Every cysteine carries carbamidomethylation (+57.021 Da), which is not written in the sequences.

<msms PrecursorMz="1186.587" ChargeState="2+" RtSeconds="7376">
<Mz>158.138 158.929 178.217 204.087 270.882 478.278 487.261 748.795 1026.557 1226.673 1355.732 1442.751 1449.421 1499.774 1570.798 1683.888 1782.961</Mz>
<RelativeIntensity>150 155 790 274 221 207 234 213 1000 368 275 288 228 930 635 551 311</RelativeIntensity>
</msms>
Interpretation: SDNSWVLAGSESLPVETLGPASR - fairly confident, 90%
Modifications: none; Elemental formula: C102H162N28O37; Monoisotopic mass: 2371.1656 Da; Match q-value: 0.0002; From protein: Pre-B-cell leukemia transcription factor-interacting protein 1 (PBXIP1, Q96AQ6)
Fragment ions: y5+ 487.261; y10+ 1026.557; y12+ 1226.673; y14+ 1442.751; y15+ 1499.774; y16+ 1570.798; y17+ 1683.888; y18+ 1782.961

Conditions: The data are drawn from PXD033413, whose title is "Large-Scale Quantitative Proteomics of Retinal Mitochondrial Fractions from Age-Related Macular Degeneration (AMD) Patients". The sample was prepared from Homo sapiens. Experimental condition: material: retinal pigment epithelium, organelle-enriched fraction; clinical group: no AMD (Minnesota Grading System stage 1). The sample was digested using trypsin. Measurements were performed with Orbitrap Fusion Lumos as the instrument.